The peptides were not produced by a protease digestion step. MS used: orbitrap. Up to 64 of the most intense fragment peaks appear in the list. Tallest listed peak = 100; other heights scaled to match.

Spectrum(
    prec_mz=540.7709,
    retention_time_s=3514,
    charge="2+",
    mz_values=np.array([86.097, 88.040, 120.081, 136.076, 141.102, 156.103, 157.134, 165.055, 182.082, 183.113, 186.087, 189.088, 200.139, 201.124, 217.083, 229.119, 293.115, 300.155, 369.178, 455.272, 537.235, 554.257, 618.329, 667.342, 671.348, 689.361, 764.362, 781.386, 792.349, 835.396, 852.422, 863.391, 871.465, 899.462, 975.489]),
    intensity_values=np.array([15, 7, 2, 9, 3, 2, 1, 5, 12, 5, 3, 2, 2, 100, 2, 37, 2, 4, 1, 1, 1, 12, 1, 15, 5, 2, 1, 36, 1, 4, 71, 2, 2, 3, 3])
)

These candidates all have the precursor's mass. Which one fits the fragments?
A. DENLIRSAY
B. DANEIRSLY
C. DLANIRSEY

Best fit: C
Matched b and y fragment ions: 2 for A, 2 for B and 8 for C.

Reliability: confident
Peak annotations:
imm L/I	86.097
a1	88.040
imm Y	136.076
y1	182.082
internal-AN	186.087
internal-SE-CO	189.088
a2	201.124
internal-SE	217.083
b2	229.119
y2-H2O	293.115
b3	300.155
internal-ANIR	455.272
y4-NH3	537.235
y4	554.257
y5	667.342
y6-NH3	764.362
y6	781.386
y7-NH3	835.396
y7	852.422
a8	871.465
b8	899.462